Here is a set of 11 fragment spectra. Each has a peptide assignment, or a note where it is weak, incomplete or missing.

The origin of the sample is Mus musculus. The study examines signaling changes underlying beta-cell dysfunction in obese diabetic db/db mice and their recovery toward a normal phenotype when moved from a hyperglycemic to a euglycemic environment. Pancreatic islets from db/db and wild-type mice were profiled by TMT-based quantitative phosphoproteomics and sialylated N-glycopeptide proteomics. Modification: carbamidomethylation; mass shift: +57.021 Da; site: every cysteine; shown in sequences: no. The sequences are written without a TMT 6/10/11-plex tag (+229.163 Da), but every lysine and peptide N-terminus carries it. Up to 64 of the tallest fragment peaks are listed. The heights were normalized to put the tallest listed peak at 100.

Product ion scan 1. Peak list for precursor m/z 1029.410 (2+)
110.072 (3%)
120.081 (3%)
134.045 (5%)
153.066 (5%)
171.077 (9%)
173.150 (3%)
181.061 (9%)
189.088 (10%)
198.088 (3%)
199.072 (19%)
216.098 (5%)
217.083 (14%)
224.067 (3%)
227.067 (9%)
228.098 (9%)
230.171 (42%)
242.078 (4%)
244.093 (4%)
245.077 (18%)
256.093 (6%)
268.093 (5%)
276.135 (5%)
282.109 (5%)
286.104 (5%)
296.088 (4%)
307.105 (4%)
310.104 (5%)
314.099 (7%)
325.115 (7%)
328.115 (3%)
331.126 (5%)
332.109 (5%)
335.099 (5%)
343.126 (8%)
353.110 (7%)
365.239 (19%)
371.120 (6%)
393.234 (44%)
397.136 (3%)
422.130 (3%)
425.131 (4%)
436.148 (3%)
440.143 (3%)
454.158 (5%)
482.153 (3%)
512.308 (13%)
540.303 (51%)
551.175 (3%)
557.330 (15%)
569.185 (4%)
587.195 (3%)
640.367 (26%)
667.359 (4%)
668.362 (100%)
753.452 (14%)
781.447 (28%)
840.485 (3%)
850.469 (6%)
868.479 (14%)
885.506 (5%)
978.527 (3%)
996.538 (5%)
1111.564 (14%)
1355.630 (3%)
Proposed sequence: YFQISQDEDGSES(+79.97)ED
P(correct): 55%
Alternatives: YFQISQDEDGS(+79.97)ESED, 45%
Positional isomers that this scan does not fully resolve.
Taxon: Mus musculus
Peak labels (first sequence): 134.045 -> y1 | 393.234 -> b1 | 540.303 -> b2 | 668.362 -> b3 | 781.447 -> b4 | 868.479 -> b5 | 996.538 -> b6 | 1111.564 -> b7 | 1355.630 -> b9 | 245.077 -> y2-H2O | 332.109 -> y3-H3PO4 | 850.469 -> b5-H2O | 978.527 -> b6-H2O | 365.239 -> a1 | 512.308 -> a2 | 640.367 -> a3 | 753.452 -> a4 | 840.485 -> a5 | 189.088 -> internal SE-CO | 198.088 -> internal SQ-H2O | 199.072 -> internal SE-H2O | 216.098 -> internal SQ | 217.083 -> internal SE | 244.093 -> internal QD | 276.135 -> internal FQ | 331.126 -> internal SQD | 120.081 -> immonium F | 230.171 -> cleaved tag

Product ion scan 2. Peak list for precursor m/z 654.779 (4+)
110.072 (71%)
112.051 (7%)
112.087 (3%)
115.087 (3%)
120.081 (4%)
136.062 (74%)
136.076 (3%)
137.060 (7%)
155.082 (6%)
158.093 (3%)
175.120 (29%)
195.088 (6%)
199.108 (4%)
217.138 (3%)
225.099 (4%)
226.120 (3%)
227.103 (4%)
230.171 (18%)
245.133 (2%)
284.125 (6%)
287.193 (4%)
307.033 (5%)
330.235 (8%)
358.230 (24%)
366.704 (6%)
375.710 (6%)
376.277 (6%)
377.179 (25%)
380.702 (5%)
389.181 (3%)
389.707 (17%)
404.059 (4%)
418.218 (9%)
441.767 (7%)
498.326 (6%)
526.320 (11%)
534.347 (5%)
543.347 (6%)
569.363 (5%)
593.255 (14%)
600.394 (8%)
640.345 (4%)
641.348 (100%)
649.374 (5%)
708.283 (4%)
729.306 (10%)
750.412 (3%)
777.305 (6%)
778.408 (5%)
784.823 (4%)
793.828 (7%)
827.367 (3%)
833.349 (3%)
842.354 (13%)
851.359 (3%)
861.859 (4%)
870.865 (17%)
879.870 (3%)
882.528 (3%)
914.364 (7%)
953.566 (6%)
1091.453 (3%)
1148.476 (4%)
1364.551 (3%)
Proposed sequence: GAPADHGPEGSGGERHS(+79.97)DTDSDR
P(correct): 95%
Alternatives: GAPADHGPEGS(+79.97)GGERHSDTDSDR, 5%
Positional isomers that this scan does not fully resolve.
Formula: C97[13C]4H156N34[15N]O45P
Share of listed intensity explained: 67%
Bonds covered: 10 of 22
Taxon: Mus musculus
Order not shown by the fragments: P3-A4, P8-S17, T19-D20, S21-D22
Peak labels (first sequence): 175.120 -> y1 | 377.179 -> y3 | 593.255 -> y5 | 708.283 -> y6 | 777.305 -> y22(3+) | 287.193 -> b1 | 358.230 -> b2 | 526.320 -> b4 | 641.348 -> b5 | 778.408 -> b6 | 389.707 -> b6(2+) | 418.218 -> b7(2+) | 158.093 -> y1-NH3 | 914.364 -> y8-H3PO4 | 729.306 -> y14-H3PO4(2+) | 793.828 -> y15-H3PO4(2+) | 842.354 -> y16-H3PO4(2+) | 870.865 -> y17-H3PO4(2+) | 380.702 -> b6-H2O(2+) | 330.235 -> a2 | 498.326 -> a4 | 750.412 -> a6 | 155.082 -> internal GP | 195.088 -> internal HG | 199.108 -> internal PE-CO | 227.103 -> internal PE | 284.125 -> internal PAD | 110.072 -> immonium H | 112.087 -> immonium R-NH3 | 230.171 -> cleaved tag

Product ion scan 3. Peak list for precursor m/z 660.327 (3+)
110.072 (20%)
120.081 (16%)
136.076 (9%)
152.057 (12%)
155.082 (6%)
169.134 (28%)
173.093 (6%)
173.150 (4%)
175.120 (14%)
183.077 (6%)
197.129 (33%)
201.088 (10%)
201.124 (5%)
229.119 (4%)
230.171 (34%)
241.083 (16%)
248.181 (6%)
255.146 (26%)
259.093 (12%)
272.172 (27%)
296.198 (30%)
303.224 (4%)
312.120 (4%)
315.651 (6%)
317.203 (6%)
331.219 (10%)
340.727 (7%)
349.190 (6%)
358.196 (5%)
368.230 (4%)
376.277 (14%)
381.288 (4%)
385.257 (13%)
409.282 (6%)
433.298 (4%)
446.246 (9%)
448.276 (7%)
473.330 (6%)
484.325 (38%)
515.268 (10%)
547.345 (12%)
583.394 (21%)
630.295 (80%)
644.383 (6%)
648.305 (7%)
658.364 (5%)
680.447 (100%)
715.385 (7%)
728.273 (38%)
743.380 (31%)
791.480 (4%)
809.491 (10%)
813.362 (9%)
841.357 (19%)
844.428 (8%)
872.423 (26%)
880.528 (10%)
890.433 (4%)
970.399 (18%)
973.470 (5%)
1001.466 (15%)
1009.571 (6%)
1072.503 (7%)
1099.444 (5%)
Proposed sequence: SES(+79.97)DLEEAEPVVIPR
P(correct): 99%
Alternatives: -
Formula: C79[13C]4H137N19[15N]O33P
Share of listed intensity explained: 79%
Bonds covered: 13 of 14
Taxon: Mus musculus
Order not shown by the fragments: S3-D4
Peak labels: 175.120 -> y1 | 272.172 -> y2 | 385.257 -> y3 | 484.325 -> y4 | 583.394 -> y5 | 680.447 -> y6 | 340.727 -> y6(2+) | 809.491 -> y7 | 880.528 -> y8 | 1009.571 -> y9 | 317.203 -> b1 | 446.246 -> b2 | 728.273 -> b4 | 841.357 -> b5 | 970.399 -> b6 | 1099.444 -> b7 | 255.146 -> y2-NH3 | 368.230 -> y3-NH3 | 791.480 -> y7-H2O | 515.268 -> b3-H3PO4 | 630.295 -> b4-H3PO4 | 743.380 -> b5-H3PO4 | 872.423 -> b6-H3PO4 | 1001.466 -> b7-H3PO4 | 1072.503 -> b8-H3PO4 | 813.362 -> a5 | 169.134 -> internal PV-CO | 173.093 -> internal EA-CO | 183.077 -> internal EA-H2O | 197.129 -> internal PV | 201.088 -> internal EA | 201.124 -> internal DL-CO | 229.119 -> internal DL | 241.083 -> internal EE-H2O | 259.093 -> internal EE | 296.198 -> internal PVV | 409.282 -> internal PVVI | 230.171 -> cleaved tag

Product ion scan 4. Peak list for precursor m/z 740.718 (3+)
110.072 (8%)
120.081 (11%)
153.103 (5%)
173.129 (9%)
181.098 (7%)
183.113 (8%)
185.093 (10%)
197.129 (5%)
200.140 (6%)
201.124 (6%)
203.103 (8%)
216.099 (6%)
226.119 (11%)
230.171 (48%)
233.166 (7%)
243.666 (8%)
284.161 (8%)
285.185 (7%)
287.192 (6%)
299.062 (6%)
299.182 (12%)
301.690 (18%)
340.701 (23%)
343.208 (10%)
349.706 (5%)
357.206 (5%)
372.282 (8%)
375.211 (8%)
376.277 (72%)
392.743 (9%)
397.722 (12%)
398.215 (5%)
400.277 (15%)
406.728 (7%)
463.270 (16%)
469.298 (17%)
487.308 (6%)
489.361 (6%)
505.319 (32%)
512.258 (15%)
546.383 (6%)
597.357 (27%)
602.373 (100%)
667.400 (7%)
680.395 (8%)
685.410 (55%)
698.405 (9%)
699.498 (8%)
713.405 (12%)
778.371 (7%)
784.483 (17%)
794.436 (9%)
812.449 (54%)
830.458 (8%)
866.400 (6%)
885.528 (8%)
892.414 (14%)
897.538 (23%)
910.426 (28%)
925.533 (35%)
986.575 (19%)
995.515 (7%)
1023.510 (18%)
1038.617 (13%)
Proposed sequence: GIS(+79.97)QTNLITTVT(+79.97)PEK
P(correct): 99%
Alternatives: -
Formula: C85[13C]8H162N20[15N]2O35P2
Share of listed intensity explained: 71%
Bonds covered: 7 of 14
Taxon: Mus musculus
Order not shown by the fragments: S3-N6, I8-T12
Peak labels: 376.277 -> y1 | 505.319 -> y2 | 602.373 -> y3 | 301.690 -> y3(2+) | 287.192 -> b1 | 400.277 -> b2 | 910.426 -> b6 | 1023.510 -> b7 | 487.308 -> y2-H2O | 685.410 -> y4-H3PO4 | 343.208 -> y4-H3PO4(2+) | 784.483 -> y5-H3PO4 | 392.743 -> y5-H3PO4(2+) | 885.528 -> y6-H3PO4 | 986.575 -> y7-H3PO4 | 469.298 -> b3-H3PO4 | 597.357 -> b4-H3PO4 | 698.405 -> b5-H3PO4 | 778.371 -> b5-H2O | 812.449 -> b6-H3PO4 | 892.414 -> b6-H2O | 925.533 -> b7-H3PO4 | 1038.617 -> b8-H3PO4 | 372.282 -> a2 | 995.515 -> a7 | 173.129 -> internal TV-CO | 183.113 -> internal TV-H2O | 185.093 -> internal TT-H2O | 201.124 -> internal TV | 203.103 -> internal TT | 216.099 -> internal TN | 230.171 -> cleaved tag

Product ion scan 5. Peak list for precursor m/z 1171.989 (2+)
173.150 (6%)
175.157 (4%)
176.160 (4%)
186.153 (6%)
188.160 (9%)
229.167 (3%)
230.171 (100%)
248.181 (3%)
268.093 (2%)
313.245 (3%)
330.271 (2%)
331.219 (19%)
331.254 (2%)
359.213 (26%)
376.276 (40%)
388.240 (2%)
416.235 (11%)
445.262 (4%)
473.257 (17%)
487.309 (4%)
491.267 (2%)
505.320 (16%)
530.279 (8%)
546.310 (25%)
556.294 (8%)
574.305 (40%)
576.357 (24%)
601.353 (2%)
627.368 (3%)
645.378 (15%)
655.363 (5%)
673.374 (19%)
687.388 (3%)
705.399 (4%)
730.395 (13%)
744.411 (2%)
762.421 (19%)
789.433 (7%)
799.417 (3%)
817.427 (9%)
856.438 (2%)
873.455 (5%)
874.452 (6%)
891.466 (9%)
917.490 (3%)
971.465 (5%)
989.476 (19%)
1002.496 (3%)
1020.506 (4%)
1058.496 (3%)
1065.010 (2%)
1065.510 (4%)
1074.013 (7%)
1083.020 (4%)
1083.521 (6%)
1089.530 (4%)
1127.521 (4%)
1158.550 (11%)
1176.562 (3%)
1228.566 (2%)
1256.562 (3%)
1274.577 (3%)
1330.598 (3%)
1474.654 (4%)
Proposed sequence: EGGTVGSGDS(+79.97)S(+79.97)EEGEAEK
P(correct): 98%
Alternatives: -
Formula: C82[13C]8H147N21[15N]2O45P2
Share of listed intensity explained: 81%
Bonds covered: 16 of 17
Taxon: Mus musculus
Order not shown by the fragments: none
Peak labels: 376.276 -> y1 | 505.320 -> y2 | 576.357 -> y3 | 705.399 -> y4 | 762.421 -> y5 | 891.466 -> y6 | 1020.506 -> y7 | 359.213 -> b1 | 416.235 -> b2 | 473.257 -> b3 | 574.305 -> b4 | 673.374 -> b5 | 730.395 -> b6 | 817.427 -> b7 | 874.452 -> b8 | 989.476 -> b9 | 487.309 -> y2-H2O | 687.388 -> y4-H2O | 744.411 -> y5-H2O | 873.455 -> y6-H2O | 1002.496 -> y7-H2O | 1089.530 -> y8-H3PO4 | 556.294 -> b4-H2O | 655.363 -> b5-H2O | 799.417 -> b7-H2O | 856.438 -> b8-H2O | 971.465 -> b9-H2O | 1058.496 -> b10-H3PO4 | 331.219 -> a1 | 388.240 -> a2 | 445.262 -> a3 | 546.310 -> a4 | 645.378 -> a5 | 789.433 -> a7 | 230.171 -> cleaved tag

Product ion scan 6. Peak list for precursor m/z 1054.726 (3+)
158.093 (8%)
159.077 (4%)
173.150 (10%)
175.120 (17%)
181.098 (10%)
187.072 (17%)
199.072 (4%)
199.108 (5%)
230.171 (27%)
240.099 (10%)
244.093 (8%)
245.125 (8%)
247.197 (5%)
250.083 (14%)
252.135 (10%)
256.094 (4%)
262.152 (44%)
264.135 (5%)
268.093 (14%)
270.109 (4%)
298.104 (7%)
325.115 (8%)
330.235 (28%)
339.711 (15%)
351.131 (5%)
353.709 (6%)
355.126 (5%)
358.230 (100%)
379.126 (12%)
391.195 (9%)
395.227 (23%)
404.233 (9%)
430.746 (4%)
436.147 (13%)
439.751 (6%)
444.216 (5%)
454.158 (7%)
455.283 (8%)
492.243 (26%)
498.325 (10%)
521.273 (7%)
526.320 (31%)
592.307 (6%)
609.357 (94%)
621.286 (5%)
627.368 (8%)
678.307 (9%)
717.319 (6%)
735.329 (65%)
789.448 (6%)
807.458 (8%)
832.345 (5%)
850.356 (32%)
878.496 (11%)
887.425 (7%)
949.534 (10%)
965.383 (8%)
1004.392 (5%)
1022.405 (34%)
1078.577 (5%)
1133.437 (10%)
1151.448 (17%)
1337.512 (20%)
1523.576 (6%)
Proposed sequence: QPAT(+79.97)PTAAES(+79.97)S(+79.97)EGEGEEGDDGGETESR
P(correct): 90%
Alternatives: QPATPT(+79.97)AAES(+79.97)S(+79.97)EGEGEEGDDGGETESR, 5%
Positional isomers that this scan does not fully resolve.
Formula: C112[13C]4H184N32[15N]O64P3
Share of listed intensity explained: 75%
Bonds covered: 16 of 26
Taxon: Mus musculus
Order not shown by the fragments: T4-E12, G13-E14, G15-E16
Peak labels (first sequence): 175.120 -> y1 | 262.152 -> y2 | 391.195 -> y3 | 492.243 -> y4 | 621.286 -> y5 | 678.307 -> y6 | 735.329 -> y7 | 850.356 -> y8 | 965.383 -> y9 | 1022.405 -> y10 | 1151.448 -> y11 | 1337.512 -> y13 | 1523.576 -> y15 | 358.230 -> b1 | 455.283 -> b2 | 526.320 -> b3 | 158.093 -> y1-NH3 | 245.125 -> y2-NH3 | 717.319 -> y7-H2O | 832.345 -> y8-H2O | 1004.392 -> y10-H2O | 1133.437 -> y11-H2O | 609.357 -> b4-H3PO4 | 807.458 -> b6-H3PO4 | 887.425 -> b6-H2O | 878.496 -> b7-H3PO4 | 949.534 -> b8-H3PO4 | 1078.577 -> b9-H3PO4 | 330.235 -> a1 | 498.325 -> a3 | 159.077 -> internal EG-CO | 181.098 -> internal PT-H2O | 187.072 -> internal EG | 199.108 -> internal PT | 244.093 -> internal GEG | 230.171 -> cleaved tag

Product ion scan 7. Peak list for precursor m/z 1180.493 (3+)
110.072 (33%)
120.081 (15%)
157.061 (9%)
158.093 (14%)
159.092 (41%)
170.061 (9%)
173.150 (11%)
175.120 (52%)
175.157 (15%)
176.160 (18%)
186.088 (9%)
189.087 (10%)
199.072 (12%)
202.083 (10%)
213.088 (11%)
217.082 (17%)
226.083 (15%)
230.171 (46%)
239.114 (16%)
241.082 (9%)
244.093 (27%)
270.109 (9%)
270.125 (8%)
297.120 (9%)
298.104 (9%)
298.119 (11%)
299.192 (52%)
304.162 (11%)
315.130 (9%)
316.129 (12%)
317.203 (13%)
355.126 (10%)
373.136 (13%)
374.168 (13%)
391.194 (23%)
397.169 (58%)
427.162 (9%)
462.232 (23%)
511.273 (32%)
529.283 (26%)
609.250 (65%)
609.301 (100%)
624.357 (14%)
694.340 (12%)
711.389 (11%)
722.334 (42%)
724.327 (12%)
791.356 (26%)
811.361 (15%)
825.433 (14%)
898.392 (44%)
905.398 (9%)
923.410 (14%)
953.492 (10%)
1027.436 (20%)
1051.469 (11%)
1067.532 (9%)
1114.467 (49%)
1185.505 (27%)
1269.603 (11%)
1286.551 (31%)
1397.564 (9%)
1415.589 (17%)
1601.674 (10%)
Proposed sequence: S(+79.97)PDLSNQNSDQANEEWETASESSDFASER
P(correct): 99%
Alternatives: -
Formula: C138[13C]4H213N39[15N]O64P
Share of listed intensity explained: 79%
Bonds covered: 19 of 28
Taxon: Mus musculus
Order not shown by the fragments: P2-D3, S5-N6, N8-E15
Peak labels: 175.120 -> y1 | 304.162 -> y2 | 391.194 -> y3 | 462.232 -> y4 | 609.301 -> y5 | 724.327 -> y6 | 811.361 -> y7 | 898.392 -> y8 | 1027.436 -> y9 | 1114.467 -> y10 | 1185.505 -> y11 | 1286.551 -> y12 | 1415.589 -> y13 | 1601.674 -> y14 | 397.169 -> b1 | 609.250 -> b3 | 722.334 -> b4 | 923.410 -> b6 | 1051.469 -> b7 | 158.093 -> y1-NH3 | 374.168 -> y3-NH3 | 511.273 -> b3-H3PO4 | 624.357 -> b4-H3PO4 | 711.389 -> b5-H3PO4 | 791.356 -> b5-H2O | 825.433 -> b6-H3PO4 | 905.398 -> b6-H2O | 953.492 -> b7-H3PO4 | 1067.532 -> b8-H3PO4 | 1269.603 -> b10-H3PO4 | 694.340 -> a4 | 186.088 -> internal AN | 189.087 -> internal SE-CO | 199.072 -> internal SE-H2O | 202.083 -> internal SN | 213.088 -> internal PD | 217.082 -> internal SE | 244.093 -> internal DQ | 298.119 -> internal EW-H2O | 315.130 -> internal DQA | 316.129 -> internal EW | 355.126 -> internal NEE-H2O | 373.136 -> internal NEE | 120.081 -> immonium F | 159.092 -> immonium W | 230.171 -> cleaved tag

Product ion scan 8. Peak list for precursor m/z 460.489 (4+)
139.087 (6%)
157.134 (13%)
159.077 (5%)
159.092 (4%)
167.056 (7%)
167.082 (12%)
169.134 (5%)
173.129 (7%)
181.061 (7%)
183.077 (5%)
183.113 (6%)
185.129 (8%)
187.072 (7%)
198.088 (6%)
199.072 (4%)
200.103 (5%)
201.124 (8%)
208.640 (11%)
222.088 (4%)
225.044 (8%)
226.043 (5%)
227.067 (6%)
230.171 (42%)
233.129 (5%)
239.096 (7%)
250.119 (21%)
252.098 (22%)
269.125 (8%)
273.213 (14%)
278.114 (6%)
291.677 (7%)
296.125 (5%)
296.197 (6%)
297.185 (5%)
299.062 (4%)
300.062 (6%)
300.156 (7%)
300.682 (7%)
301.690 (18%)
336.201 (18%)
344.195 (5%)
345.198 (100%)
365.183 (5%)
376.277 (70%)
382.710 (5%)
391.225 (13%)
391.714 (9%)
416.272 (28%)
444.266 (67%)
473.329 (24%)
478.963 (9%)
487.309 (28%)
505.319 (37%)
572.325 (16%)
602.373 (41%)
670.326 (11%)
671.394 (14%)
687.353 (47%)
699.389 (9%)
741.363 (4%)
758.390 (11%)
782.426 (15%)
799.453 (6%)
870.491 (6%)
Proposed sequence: DVQDAIAQS(+79.97)PEK
P(correct): 99%
Alternatives: -
Formula: C70[13C]8H130N17[15N]2O29P
Share of listed intensity explained: 65%
Bonds covered: 8 of 11
Taxon: Mus musculus
Order not shown by the fragments: I6-S9
Peak labels: 376.277 -> y1 | 505.319 -> y2 | 602.373 -> y3 | 301.690 -> y3(2+) | 345.198 -> b1 | 444.266 -> b2 | 572.325 -> b3 | 687.353 -> b4 | 758.390 -> b5 | 487.309 -> y2-H2O | 671.394 -> y4-H3PO4 | 336.201 -> y4-H3PO4(2+) | 799.453 -> y5-H3PO4 | 870.491 -> y6-H3PO4 | 670.326 -> b4-NH3 | 741.363 -> b5-NH3 | 416.272 -> a2 | 157.134 -> internal AI-CO | 159.077 -> internal DA-CO | 185.129 -> internal AI | 187.072 -> internal DA | 200.103 -> internal AQ | 300.156 -> internal DAI | 230.171 -> cleaved tag

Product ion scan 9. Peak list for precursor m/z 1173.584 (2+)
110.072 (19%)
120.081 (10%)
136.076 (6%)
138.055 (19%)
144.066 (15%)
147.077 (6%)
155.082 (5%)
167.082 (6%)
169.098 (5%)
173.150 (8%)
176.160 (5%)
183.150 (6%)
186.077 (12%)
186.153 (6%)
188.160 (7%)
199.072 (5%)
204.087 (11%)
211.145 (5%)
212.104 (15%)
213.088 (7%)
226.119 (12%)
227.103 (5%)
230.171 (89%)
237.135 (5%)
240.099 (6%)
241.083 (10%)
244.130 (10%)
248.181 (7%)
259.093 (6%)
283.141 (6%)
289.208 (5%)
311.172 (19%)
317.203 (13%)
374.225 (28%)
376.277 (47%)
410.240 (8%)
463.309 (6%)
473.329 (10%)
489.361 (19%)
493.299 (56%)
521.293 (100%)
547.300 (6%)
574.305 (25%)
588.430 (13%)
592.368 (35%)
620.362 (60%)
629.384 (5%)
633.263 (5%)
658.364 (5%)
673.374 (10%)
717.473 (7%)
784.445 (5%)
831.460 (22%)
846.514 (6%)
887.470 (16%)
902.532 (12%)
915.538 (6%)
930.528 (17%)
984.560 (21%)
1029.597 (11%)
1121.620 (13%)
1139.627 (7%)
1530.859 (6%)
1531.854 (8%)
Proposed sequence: SGFVPNVVHS(+79.97)S(+79.97)EEVIK
P(correct): 99%
Alternatives: -
Formula: C93[13C]8H164N22[15N]2O35P2
Share of listed intensity explained: 67%
Bonds covered: 12 of 15
Taxon: Mus musculus
Order not shown by the fragments: P5-N6, H9-S11
Peak labels: 376.277 -> y1 | 489.361 -> y2 | 588.430 -> y3 | 717.473 -> y4 | 846.514 -> y5 | 317.203 -> b1 | 374.225 -> b2 | 521.293 -> b3 | 620.362 -> b4 | 831.460 -> b6 | 930.528 -> b7 | 1029.597 -> b8 | 915.538 -> y6-H3PO4 | 289.208 -> a1 | 493.299 -> a3 | 592.368 -> a4 | 902.532 -> a7 | 212.104 -> internal PN | 237.135 -> internal VH | 241.083 -> internal EE-H2O | 259.093 -> internal EE | 311.172 -> internal VPN | 410.240 -> internal VPNV | 547.300 -> internal PNVVH | 110.072 -> immonium H | 120.081 -> immonium F | 230.171 -> cleaved tag

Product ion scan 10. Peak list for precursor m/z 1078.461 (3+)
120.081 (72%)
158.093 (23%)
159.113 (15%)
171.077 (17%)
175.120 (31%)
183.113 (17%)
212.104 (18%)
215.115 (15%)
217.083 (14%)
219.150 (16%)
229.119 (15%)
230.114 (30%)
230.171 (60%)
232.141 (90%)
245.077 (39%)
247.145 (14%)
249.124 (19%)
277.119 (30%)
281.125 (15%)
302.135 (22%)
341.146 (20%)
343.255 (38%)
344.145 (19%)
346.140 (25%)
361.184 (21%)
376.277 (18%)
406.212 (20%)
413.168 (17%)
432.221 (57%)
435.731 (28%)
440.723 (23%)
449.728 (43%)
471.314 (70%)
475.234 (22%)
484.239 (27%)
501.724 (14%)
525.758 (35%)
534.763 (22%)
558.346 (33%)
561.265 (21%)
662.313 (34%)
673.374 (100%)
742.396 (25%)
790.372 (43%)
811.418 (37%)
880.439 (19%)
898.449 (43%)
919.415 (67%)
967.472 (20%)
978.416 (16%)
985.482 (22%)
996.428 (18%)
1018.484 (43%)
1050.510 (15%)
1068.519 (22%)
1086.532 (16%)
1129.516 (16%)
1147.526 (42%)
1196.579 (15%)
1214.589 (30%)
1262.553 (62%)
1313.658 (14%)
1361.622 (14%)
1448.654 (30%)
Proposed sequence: LQSDS(+79.97)S(+79.97)SSTQVFESVDEVEQTEAEGR
P(correct): 25%
Alternatives: LQSDS(+79.97)SS(+79.97)STQVFESVDEVEQTEAEGR, 25%; LQSDS(+79.97)SSS(+79.97)TQVFESVDEVEQTEAEGR, 15%; LQSDS(+79.97)SSST(+79.97)QVFESVDEVEQTEAEGR, 10%
Positional isomers that this scan does not fully resolve.
Peak labels (first sequence): 175.120 -> y1 | 232.141 -> y2 | 361.184 -> y3 | 432.221 -> y4 | 561.265 -> y5 | 662.313 -> y6 | 790.372 -> y7 | 919.415 -> y8 | 1018.484 -> y9 | 1147.526 -> y10 | 1262.553 -> y11 | 1361.622 -> y12 | 1448.654 -> y13 | 343.255 -> b1 | 471.314 -> b2 | 558.346 -> b3 | 673.374 -> b4 | 158.093 -> y1-NH3 | 215.115 -> y2-NH3 | 1129.516 -> y10-H2O | 742.396 -> b5-H3PO4 | 996.428 -> b7-H3PO4 | 212.104 -> internal TQ-H2O | 217.083 -> internal ES | 219.150 -> internal VF-CO | 229.119 -> internal EV | 230.114 -> internal TQ | 245.077 -> internal DE | 247.145 -> internal VF | 249.124 -> internal FE-CO | 277.119 -> internal FE | 302.135 -> internal SVD | 344.145 -> internal VDE | 120.081 -> immonium F | 230.171 -> cleaved tag

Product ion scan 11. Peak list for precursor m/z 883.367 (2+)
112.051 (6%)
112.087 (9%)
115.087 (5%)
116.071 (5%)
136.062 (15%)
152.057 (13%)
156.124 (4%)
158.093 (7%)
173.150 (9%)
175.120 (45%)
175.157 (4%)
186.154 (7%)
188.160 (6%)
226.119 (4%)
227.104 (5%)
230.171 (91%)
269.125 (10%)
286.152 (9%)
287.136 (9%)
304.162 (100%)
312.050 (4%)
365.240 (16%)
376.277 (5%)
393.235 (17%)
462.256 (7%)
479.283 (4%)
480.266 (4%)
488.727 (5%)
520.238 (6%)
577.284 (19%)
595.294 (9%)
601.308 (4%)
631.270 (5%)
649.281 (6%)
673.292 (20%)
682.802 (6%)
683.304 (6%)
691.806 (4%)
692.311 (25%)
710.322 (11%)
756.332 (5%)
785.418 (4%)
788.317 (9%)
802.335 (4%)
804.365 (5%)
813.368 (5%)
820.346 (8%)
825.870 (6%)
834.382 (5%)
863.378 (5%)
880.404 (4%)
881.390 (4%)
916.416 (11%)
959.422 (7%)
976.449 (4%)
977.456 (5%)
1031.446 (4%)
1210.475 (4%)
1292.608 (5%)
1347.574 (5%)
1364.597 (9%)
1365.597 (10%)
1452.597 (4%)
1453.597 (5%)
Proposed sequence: YS(+79.97)DDGNRETDER
P(correct): 99%
Alternatives: -
Formula: C64[13C]4H106N20[15N]O32P
Share of listed intensity explained: 64%
Bonds covered: 6 of 11
Taxon: Mus musculus
Order not shown by the fragments: S2-D4, G5-R7, T9-D10
Peak labels: 175.120 -> y1 | 304.162 -> y2 | 520.238 -> y4 | 649.281 -> y5 | 976.449 -> y8 | 488.727 -> y8(2+) | 393.235 -> b1 | 158.093 -> y1-NH3 | 286.152 -> y2-H2O | 287.136 -> y2-NH3 | 631.270 -> y5-H2O | 959.422 -> y8-NH3 | 462.256 -> b2-H3PO4 | 577.284 -> b3-H3PO4 | 692.311 -> b4-H3PO4 | 863.378 -> b6-H3PO4 | 1364.597 -> b10-H3PO4 | 682.802 -> b10-H3PO4(2+) | 365.240 -> a1 | 834.382 -> parent-H3PO4(2+) | 112.087 -> immonium R-NH3 | 230.171 -> cleaved tag | 683.304 -> b10-H3PO4(2+) M+1 | 977.456 -> y8 M+1 | 1365.597 -> b10-H3PO4 M+1